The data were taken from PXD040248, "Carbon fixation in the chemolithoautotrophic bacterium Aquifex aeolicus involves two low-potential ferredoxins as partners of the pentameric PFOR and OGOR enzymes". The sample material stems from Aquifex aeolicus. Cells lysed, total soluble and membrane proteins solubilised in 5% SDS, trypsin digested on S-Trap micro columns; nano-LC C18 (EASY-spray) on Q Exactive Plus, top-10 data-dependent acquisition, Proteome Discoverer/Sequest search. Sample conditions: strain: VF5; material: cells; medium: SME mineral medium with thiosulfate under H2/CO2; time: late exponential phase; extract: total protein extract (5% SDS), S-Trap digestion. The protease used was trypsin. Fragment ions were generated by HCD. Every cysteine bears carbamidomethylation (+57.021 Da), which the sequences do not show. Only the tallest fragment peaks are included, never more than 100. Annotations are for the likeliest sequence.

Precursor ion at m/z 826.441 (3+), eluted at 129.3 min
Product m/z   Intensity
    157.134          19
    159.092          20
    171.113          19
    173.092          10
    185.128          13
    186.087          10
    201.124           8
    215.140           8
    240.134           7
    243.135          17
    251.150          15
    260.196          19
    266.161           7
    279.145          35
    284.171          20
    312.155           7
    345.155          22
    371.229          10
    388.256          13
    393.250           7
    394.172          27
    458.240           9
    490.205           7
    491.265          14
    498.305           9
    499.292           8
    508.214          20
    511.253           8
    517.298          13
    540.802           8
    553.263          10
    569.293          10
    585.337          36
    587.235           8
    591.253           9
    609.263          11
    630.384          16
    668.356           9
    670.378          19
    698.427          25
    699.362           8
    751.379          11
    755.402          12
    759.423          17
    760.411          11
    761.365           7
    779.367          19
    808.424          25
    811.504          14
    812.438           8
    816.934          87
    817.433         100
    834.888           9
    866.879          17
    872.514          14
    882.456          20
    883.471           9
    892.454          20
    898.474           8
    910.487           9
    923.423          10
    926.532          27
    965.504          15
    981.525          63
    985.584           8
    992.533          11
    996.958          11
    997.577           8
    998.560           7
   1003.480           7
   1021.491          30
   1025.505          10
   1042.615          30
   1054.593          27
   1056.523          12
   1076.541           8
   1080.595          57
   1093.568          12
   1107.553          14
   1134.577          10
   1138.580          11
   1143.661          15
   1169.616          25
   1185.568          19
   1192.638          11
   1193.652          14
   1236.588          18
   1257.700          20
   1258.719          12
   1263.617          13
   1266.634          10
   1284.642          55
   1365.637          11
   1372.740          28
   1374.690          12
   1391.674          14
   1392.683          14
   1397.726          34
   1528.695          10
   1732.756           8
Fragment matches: 981.53 b9, 1080.60 b10, 1284.64 y12, 585.34 y5, 1397.73 y13, 1054.59 y10, 926.53 y8, 1169.62 y11, 698.43 y6, 284.17 y2, 882.46 b8, 171.11 b2, 670.38 b6, 811.50 y7, 491.27 b9^2, 371.23 internal IEK, 1266.63 y12-H2O, 498.31 y4, 997.58 y9, 540.80 b10^2, 499.29 y9^2, 699.36 y13^2, 312.16 internal PDV, 266.16 y2-H2O
Shortlist: {"AVIEKEPDVVIDDGADLISTLHK": "99%"}
Mods: none | Formula: C109H181N27O38 | Theoretical neutral mass: 2476.3061 Da | Share of listed intensity explained: 31% | Backbone bonds with an ion: 15 of 22 | Species: Aquifex aeolicus | Neutral mass: 2476.301 Da | Residues the ladder does not order: A1-V2, I3-E6, P7-D8, T20-L21, H22-K23